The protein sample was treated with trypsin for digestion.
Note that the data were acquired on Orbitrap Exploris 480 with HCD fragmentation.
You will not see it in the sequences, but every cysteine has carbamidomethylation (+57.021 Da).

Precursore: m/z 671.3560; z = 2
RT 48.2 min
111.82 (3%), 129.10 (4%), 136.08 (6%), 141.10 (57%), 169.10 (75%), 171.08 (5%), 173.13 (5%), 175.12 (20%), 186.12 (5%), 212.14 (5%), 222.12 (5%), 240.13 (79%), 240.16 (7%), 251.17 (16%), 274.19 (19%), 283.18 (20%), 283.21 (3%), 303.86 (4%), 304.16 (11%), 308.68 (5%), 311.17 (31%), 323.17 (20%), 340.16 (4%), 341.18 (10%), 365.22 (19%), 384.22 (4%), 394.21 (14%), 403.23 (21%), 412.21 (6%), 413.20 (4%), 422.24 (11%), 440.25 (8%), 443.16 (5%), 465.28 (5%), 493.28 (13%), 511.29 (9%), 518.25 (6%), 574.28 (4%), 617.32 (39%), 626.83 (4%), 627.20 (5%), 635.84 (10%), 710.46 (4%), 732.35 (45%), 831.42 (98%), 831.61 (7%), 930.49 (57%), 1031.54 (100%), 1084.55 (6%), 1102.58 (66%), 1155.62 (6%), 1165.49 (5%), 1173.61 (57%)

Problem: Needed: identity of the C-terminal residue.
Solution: Residue: arginine (R).

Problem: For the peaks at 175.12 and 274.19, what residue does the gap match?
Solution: Between the peaks lies a gap of 99.07, matching valine (V), for which the residue mass is 99.07.

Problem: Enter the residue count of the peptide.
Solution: The peptide has 13 residues.

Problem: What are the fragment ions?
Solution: {"175.12": "y1", "274.19": "y2", "403.23": "y3", "518.25": "y4", "617.32": "y5", "732.35": "y6", "831.42": "y7", "930.49": "y8", "1031.54": "y9", "1102.58": "y10", "1173.61": "y11", "635.84": "y12(2+)", "169.10": "b2", "240.13": "b3", "311.17": "b4", "511.29": "b6", "626.83": "y12-H2O(2+)", "222.12": "b3-H2O", "394.21": "b5-H2O", "493.28": "b6-H2O", "141.10": "a2", "212.14": "a3", "283.18": "a4", "341.18": "internal PAAT", "440.25": "internal PAATV"}

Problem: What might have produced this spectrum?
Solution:
- APAATVVDVDEVR (99%)

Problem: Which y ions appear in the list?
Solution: y1, y2, y3, y4, y5, y6, y7, y8, y9, y10, y11 and y12.

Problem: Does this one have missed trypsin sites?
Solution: Zero.

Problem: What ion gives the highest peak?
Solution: The signal at m/z 1031.54 corresponds to y9, namely the last 9 residues (TVVDVDEVR), charge 1+.